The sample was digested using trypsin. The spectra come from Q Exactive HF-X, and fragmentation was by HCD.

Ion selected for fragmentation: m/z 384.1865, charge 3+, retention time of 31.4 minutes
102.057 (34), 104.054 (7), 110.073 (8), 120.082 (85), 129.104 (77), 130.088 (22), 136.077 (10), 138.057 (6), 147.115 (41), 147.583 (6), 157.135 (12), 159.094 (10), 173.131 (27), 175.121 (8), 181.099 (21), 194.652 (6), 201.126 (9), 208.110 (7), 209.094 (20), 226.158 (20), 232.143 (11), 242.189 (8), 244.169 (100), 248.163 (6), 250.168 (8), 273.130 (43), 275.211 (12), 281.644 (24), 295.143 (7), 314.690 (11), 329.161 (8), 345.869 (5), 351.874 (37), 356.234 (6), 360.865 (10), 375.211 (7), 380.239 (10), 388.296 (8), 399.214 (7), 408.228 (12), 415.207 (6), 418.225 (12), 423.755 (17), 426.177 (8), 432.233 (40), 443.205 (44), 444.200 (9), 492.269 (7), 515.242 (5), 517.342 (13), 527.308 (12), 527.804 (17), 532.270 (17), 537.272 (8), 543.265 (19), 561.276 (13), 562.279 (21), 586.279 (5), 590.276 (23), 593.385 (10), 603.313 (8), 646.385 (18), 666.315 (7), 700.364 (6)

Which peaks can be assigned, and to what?
mz,ion
147.12,y_1 +K
244.17,y_2 +P
375.21,y_3 +M
432.23,y_4 +G
561.28,y_5 +E
329.16,b_3 +GRD
443.21,b_4 +N
590.28,b_5 +F
129.10,y_1-H2O
130.09,y_1-NH3
226.16,y_2-H2O
415.21,y_4-NH3
543.27,y_5-H2O
426.18,b_4-NH3
562.28,a_5
102.06,E immonium
104.05,M immonium
120.08,F immonium

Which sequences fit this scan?
1) GRDNFEGMPK (almost certain, 99%)